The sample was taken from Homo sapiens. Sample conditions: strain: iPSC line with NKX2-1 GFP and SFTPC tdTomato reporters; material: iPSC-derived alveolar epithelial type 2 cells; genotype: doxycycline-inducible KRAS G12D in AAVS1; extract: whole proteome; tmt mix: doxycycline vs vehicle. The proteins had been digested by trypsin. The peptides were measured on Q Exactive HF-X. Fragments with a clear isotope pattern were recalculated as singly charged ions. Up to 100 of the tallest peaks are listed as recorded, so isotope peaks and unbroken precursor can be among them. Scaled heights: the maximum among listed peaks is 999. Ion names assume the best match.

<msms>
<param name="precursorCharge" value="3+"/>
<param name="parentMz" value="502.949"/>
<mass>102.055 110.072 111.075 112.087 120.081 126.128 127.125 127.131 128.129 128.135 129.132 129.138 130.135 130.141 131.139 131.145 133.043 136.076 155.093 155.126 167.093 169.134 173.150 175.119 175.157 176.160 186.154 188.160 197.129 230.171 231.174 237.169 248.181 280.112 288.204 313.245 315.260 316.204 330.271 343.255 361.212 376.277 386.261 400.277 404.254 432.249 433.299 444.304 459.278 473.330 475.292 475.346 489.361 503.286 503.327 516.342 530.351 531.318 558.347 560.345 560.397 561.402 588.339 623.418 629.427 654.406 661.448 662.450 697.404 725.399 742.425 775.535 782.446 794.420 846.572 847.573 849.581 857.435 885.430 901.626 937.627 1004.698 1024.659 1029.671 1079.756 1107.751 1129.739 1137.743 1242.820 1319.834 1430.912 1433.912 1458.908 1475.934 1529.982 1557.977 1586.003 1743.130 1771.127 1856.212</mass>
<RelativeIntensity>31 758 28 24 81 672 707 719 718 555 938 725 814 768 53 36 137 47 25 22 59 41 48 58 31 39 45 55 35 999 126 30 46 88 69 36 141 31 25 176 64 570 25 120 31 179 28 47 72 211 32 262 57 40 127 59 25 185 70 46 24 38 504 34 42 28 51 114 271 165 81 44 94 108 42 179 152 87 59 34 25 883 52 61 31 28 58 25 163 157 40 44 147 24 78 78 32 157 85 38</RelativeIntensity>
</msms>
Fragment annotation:
Imm-H: 110.072
Imm-H iso1: 111.075
Imm-F: 120.081
reporter: 126.128
reporter: 127.125
reporter: 127.131
reporter: 128.129
reporter: 128.135
reporter: 129.132
reporter: 129.138
reporter: 130.135
reporter: 130.141
reporter: 131.139
reporter: 131.145
Imm-C(cam): 133.043
cleaved tag: 230.171
cleaved tag iso1: 231.174
a_1: 315.260
b_1: 343.255
y_1: 376.277
b_2: 400.277
y_2: 475.346
b_3: 531.318
a_4: 560.345
b_4: 588.339
a_5: 697.404
b_5: 725.399
y_4: 782.446
a_6: 857.435
b_6: 885.430
Candidates:
1. [TMT6plex]-LGMGHC[Carbamidomethyl]FVK[TMT6plex] (prob. 0.99)
PTMs: a TMT 6/10/11-plex tag on the N-terminus, carbamidomethylation on C6 and a TMT 6/10/11-plex tag on K9
Bonds covered: 8 of 8
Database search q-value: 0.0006
Protein's organism: Homo sapiens
Observed mass: 1505.825 Da